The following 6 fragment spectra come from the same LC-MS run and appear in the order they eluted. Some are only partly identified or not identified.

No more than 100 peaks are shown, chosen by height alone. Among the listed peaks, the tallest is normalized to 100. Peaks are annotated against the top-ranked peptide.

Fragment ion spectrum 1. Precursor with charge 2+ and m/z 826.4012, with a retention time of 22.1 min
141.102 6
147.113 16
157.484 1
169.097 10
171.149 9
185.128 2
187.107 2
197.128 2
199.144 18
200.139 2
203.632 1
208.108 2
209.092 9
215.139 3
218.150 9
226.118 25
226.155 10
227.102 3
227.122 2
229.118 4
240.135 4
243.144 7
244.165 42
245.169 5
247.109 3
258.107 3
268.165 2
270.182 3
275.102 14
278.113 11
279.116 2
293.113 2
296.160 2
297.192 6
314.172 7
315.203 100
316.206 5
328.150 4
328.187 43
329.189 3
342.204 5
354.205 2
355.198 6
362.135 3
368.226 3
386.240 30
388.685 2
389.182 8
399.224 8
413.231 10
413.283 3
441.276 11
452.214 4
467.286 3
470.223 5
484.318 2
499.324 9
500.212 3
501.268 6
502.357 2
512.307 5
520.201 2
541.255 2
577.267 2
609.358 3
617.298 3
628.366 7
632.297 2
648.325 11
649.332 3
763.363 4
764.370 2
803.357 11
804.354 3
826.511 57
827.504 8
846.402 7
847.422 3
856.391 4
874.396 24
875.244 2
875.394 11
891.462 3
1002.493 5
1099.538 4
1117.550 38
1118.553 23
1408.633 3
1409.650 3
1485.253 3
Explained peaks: [(147.11, "y1"), (226.16, "y2-H2O"), (244.17, "y2"), (245.17, "y2 13C"), (258.11, "GEA internal"), (275.10, "b2-H2O"), (293.11, "b2"), (297.19, "y3-H2O"), (315.20, "y3"), (316.21, "y3 13C"), (355.20, "KPE internal"), (470.22, "PEKD internal"), (501.27, "y5"), (632.30, "b5"), (648.33, "y6"), (649.33, "y6 13C"), (763.36, "y7"), (764.37, "y7 13C"), (891.46, "y8"), (1002.49, "y9-H2O"), (1099.54, "y10-H2O"), (1117.55, "y10"), (1118.55, "y10 13C"), (1408.63, "b12")]
Possible peptides:
1) [Acetyl]-SYNKPEKDFGEAPK - 0.99
Species: Madurella mycetomatis | Neutral mass: 1650.788 Da

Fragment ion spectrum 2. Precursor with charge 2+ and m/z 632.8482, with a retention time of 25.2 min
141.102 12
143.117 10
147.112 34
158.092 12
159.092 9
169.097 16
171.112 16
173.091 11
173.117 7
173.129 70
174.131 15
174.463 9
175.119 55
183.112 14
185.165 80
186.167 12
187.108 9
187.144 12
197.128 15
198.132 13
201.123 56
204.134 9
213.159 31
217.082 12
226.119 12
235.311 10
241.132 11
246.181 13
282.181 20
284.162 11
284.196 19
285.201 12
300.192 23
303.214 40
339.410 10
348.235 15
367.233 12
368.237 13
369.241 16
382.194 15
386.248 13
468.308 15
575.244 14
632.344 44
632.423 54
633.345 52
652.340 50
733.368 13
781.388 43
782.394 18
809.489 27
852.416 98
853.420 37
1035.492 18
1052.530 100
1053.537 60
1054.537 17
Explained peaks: [(158.09, "y1-NH3"), (169.10, "VS-H2O internal"), (173.13, "SL-CO internal"), (174.13, "SL-CO internal 13C"), (175.12, "y1"), (183.11, "SL-H2O internal"), (185.17, "a2"), (186.17, "a2 13C"), (187.11, "VS internal"), (201.12, "SL internal"), (213.16, "b2"), (282.18, "b3-H2O"), (285.20, "y2-H2O"), (300.19, "b3"), (303.21, "y2"), (382.19, "y6-H2O(2+)"), (652.34, "y5"), (781.39, "y6"), (782.39, "y6 13C"), (852.42, "y7"), (853.42, "y7 13C"), (1052.53, "y9"), (1053.54, "y9 13C"), (1054.54, "y9 13C2")]
Possible peptides:
1) LVSLAEGYEKR - 0.99
Species: Madurella mycetomatis | Neutral mass: 1263.682 Da

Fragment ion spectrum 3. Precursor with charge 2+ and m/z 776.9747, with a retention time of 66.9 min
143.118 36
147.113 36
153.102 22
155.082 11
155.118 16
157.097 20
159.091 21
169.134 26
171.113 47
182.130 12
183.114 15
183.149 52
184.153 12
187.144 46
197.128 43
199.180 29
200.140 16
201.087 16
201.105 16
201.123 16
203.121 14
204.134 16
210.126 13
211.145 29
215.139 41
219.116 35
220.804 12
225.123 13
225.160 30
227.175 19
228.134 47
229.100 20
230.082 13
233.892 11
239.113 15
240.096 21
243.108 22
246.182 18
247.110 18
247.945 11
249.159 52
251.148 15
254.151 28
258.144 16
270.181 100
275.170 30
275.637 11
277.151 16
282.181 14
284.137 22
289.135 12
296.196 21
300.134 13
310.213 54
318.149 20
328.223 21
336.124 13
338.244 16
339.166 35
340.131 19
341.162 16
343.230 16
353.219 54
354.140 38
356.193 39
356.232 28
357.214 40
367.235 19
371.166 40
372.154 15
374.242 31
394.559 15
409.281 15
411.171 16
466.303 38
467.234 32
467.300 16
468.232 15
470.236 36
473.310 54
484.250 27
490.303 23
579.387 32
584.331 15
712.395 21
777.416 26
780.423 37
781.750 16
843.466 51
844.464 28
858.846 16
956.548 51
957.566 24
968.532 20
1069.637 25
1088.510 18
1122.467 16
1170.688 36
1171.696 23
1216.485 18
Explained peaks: [(147.11, "y1"), (157.10, "b2"), (246.18, "y2"), (270.18, "b3"), (310.21, "ILT-H2O internal"), (328.22, "ILT internal"), (356.19, "LNQ internal"), (356.23, "y3-H2O"), (357.21, "y3-NH3"), (371.17, "NQQ internal"), (374.24, "y3"), (466.30, "b5-H2O"), (470.24, "NQQV internal"), (473.31, "y4"), (484.25, "LNQQ internal"), (579.39, "b6-H2O"), (584.33, "y5-NH3"), (712.40, "y6-NH3"), (843.47, "y7"), (844.46, "y7 13C"), (956.55, "y8"), (1069.64, "y9"), (1170.69, "y10"), (1171.70, "y10 13C")]
Possible peptides:
1) GVILTLLNQQVQVK - 0.99
Species: Madurella mycetomatis | Neutral mass: 1551.935 Da

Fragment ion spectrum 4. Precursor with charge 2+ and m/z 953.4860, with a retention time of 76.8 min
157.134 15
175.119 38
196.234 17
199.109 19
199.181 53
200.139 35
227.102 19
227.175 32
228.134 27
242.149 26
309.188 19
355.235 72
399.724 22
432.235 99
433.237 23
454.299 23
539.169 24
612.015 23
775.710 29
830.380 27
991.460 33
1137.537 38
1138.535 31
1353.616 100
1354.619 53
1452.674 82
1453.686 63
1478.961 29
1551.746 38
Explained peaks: [(175.12, "y1"), (199.18, "a2"), (200.14, "QV-CO internal"), (227.18, "b2"), (228.13, "QV internal"), (242.15, "LQ internal"), (355.24, "b3"), (432.24, "y3"), (433.24, "y3 13C"), (454.30, "b4"), (991.46, "y8-NH3"), (1137.54, "y9"), (1138.54, "y9 13C"), (1353.62, "y11"), (1354.62, "y11 13C"), (1452.67, "y12"), (1453.69, "y12 13C"), (1551.75, "y13")]
Possible peptides:
1) ILQVVTDENFSLDAWR - 0.90
Species: Madurella mycetomatis | Neutral mass: 1904.957 Da

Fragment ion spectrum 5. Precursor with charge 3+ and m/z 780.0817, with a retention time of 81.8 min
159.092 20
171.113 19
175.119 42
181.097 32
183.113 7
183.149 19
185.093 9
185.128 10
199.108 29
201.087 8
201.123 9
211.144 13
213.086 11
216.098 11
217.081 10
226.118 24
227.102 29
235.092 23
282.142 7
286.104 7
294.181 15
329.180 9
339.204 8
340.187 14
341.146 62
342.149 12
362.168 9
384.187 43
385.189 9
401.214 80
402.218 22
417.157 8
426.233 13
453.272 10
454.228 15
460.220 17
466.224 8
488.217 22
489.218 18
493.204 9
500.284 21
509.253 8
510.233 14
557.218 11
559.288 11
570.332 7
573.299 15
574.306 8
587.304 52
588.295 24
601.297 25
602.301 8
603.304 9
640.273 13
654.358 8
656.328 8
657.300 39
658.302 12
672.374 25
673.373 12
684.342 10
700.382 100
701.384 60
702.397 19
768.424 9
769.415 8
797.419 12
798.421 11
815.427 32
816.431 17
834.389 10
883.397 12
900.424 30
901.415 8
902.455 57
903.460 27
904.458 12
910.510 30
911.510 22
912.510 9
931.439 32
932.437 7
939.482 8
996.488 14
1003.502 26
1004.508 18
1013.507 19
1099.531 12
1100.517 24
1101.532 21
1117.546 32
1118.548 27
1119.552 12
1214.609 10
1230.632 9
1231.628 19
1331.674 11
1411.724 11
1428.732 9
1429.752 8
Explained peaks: [(175.12, "y1"), (183.15, "a2"), (211.14, "b2"), (329.18, "TLN internal"), (339.20, "b3"), (341.15, "PQD internal"), (342.15, "PQD internal 13C"), (362.17, "DFV internal"), (384.19, "y3-NH3"), (385.19, "y3-NH3 13C"), (401.21, "y3"), (402.22, "y3 13C"), (426.23, "a4"), (454.23, "b4"), (488.22, "PQDF internal"), (500.28, "y4"), (573.30, "a5"), (574.31, "a5 13C"), (601.30, "b5"), (602.30, "b5 13C"), (797.42, "b7"), (798.42, "b7 13C"), (815.43, "y7"), (816.43, "y7 13C"), (902.46, "y8"), (903.46, "y8 13C"), (904.46, "y8 13C2"), (910.51, "b8"), (911.51, "b8 13C"), (912.51, "b8 13C2"), (1003.50, "y9"), (1004.51, "y9 13C"), (1099.53, "y10-H2O"), (1100.52, "y10-NH3"), (1117.55, "y10"), (1118.55, "y10 13C"), (1119.55, "y10 13C2"), (1230.63, "y11"), (1331.67, "y12"), (1411.72, "y13-NH3"), (1428.73, "y13")]
Possible peptides:
1) LPQDFVPIPTLNTSDLSVPER - 0.99
Species: Madurella mycetomatis | Neutral mass: 2337.223 Da

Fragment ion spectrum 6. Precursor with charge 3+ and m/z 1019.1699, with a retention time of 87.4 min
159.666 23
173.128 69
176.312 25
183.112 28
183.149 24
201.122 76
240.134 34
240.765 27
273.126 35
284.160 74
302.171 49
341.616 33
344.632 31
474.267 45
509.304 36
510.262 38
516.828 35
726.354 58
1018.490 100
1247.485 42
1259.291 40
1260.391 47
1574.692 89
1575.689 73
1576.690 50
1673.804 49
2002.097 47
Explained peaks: [(173.13, "a2"), (183.11, "b2-H2O"), (201.12, "b2"), (284.16, "b3-H2O"), (302.17, "b3"), (474.27, "y4"), (726.35, "y6"), (1574.69, "y13"), (1575.69, "y13 13C"), (1576.69, "y13 13C2")]
Possible peptides:
1) TVTVTGPLGSLNLEVPDYMNIDHDVEAR - 0.60
Neutral mass: 3054.488 Da

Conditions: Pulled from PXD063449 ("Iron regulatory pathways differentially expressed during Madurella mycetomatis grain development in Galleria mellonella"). The sample analysed here came from Madurella mycetomatis. Conditions of this sample: strain: MM55; material: mycelia; treatment: iron limitation; time: 7 days; medium: iron-deplete yeast nitrogen base with glucose and glutamine, pH 6.5; extract: SDS lysate, FASP tryptic digest. Proteins were proteolysed with trypsin. The instrument was Q Exactive, and the fragmentation method was HCD.